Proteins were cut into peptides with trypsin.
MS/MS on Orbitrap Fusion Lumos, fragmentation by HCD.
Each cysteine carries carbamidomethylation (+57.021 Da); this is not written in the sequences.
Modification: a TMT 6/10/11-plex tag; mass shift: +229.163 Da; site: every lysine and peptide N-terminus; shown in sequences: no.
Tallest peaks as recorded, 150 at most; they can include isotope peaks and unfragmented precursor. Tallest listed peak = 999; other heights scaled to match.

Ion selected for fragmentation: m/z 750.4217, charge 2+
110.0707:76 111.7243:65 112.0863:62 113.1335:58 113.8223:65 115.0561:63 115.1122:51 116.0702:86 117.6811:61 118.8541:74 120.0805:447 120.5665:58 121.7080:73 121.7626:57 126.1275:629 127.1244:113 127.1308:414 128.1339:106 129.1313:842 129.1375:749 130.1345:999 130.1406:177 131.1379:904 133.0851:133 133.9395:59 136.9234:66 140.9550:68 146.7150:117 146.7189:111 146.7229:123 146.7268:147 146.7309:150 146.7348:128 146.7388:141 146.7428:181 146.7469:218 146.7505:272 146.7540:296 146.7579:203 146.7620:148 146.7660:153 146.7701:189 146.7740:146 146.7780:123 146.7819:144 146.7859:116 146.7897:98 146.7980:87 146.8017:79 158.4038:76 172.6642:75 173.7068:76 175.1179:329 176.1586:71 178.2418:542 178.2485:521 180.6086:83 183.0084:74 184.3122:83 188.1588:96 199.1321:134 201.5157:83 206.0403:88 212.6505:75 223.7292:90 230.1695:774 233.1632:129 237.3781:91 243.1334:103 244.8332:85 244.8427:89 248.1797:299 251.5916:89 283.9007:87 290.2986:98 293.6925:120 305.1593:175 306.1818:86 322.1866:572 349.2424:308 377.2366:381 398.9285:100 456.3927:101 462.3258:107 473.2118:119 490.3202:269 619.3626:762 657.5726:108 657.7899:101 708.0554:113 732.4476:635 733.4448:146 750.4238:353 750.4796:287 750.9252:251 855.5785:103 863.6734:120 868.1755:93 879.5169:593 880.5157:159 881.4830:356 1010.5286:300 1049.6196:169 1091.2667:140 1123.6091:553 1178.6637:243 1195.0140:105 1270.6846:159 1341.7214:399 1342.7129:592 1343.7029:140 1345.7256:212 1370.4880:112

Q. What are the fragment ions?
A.
y1	175.1179
y2	322.1866
y7	881.4830
y8	1010.5286
y9	1123.6091
b1	377.2366
b2	490.3202
b3	619.3626
b4	732.4476
b5	879.5169
b7	1049.6196
b8	1178.6637
y2-NH3	305.1593
a1	349.2424
a2	462.3258
prec(2+)	750.4238
immonium R-NH3	112.0863
immonium F	120.0805
whole tag	230.1695
reporter ion	126.1275
reporter ion	127.1244
reporter ion	127.1308
reporter ion	128.1339
reporter ion	129.1313
reporter ion	129.1375
reporter ion	130.1345
reporter ion	130.1406
reporter ion	131.1379
b4+i	733.4448
prec(2+)+i	750.9252
b5+i	880.5157

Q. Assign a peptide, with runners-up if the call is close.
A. FLELFLGEFR [0.99]

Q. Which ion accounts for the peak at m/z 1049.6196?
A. The signal at m/z 1049.6196 is annotated b7: the first 7 residues (FLELFLG), charge 1+.